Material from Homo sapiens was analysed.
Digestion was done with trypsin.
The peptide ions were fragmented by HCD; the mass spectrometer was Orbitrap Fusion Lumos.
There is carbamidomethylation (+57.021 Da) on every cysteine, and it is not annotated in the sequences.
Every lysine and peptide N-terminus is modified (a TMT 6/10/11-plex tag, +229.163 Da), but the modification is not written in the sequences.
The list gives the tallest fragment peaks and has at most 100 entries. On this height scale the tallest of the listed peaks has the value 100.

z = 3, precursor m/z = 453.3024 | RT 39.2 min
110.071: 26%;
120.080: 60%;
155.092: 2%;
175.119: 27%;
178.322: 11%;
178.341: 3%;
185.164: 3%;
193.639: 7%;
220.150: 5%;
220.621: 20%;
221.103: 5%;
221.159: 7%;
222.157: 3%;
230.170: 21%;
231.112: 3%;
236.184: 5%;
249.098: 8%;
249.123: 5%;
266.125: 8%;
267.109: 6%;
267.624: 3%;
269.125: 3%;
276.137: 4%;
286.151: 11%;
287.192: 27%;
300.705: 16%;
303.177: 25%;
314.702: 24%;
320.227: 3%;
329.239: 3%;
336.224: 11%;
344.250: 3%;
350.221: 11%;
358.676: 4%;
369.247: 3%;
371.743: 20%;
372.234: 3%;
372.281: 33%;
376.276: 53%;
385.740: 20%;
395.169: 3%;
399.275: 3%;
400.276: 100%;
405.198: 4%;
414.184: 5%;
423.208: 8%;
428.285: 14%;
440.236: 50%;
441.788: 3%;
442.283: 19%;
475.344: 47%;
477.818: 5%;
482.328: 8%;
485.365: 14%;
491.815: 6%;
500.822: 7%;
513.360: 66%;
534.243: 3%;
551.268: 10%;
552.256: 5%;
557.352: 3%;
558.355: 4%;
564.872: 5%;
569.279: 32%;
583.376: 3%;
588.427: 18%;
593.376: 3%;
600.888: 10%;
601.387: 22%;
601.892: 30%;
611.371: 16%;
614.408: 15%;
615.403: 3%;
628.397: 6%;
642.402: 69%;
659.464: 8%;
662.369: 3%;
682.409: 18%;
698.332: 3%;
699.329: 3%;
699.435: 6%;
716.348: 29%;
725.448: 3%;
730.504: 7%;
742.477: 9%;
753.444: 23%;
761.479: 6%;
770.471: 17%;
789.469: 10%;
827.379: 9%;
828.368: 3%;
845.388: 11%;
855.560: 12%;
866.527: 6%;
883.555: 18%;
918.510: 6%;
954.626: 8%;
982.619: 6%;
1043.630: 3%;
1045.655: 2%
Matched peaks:
376.276  y1
475.344  y2
588.427  y3
659.464  y4
730.504  y5
193.639  b1++
628.397  b3
314.702  b3++
699.435  b4
350.221  b4++
770.471  b5
385.740  b5++
883.555  b6
442.283  b6++
982.619  b7
491.815  b7++
954.626  y7-H2O
477.818  y7-H2O++
482.328  b2-NH3
611.371  b3-NH3
682.409  b4-NH3
753.444  b5-NH3
866.527  b6-NH3
742.477  a5
855.560  a6
230.170  tag ion
Candidate sequences:
1. RLEAALVK - near certain
Molecular formula: C56[13C]8H114N14[15N]2O15
Calculated monoisotopic mass: 1356.8859 Da
Intensity explained: 29%
Backbone bonds with an ion: 6 of 7
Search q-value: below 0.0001
Observed mass: 1356.885 Da
Order not fixed by the main ion series: L2-E3